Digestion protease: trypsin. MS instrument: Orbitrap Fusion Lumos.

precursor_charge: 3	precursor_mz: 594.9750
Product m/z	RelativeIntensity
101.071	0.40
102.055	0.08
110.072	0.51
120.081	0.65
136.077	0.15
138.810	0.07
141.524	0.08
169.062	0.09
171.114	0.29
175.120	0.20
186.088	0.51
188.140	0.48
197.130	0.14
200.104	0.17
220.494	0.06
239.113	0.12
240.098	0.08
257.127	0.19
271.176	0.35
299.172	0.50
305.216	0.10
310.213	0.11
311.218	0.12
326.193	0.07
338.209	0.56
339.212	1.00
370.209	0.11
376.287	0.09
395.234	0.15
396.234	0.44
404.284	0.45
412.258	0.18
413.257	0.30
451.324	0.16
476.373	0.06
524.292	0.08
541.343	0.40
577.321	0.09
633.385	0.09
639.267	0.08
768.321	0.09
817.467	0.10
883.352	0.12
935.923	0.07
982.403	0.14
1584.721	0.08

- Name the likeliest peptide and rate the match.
  [+304.2071]-VHFLVDEGYEDR
Confidence: 99%
Not ruled out: none close

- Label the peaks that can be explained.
  imm(E) = 102.055, imm(H) = 110.072, imm(F) = 120.081, imm(Y) = 136.077, y1 = 175.120, b2++ = 271.176, intact tag = 305.216, a1 = 376.287, b1 = 404.284, b2 = 541.343, y5 = 639.267, y6 = 768.321, y7 = 883.352, y8 = 982.403

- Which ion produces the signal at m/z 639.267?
  Assignment for m/z 639.267: y5, i.e. the last 5 residues (GYEDR), charge 1+.

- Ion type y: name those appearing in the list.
  y1, y5, y6, y7 and y8.

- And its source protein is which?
  N-acetyltaurine hydrolase (Pter, Q60866), residues 281 to 292.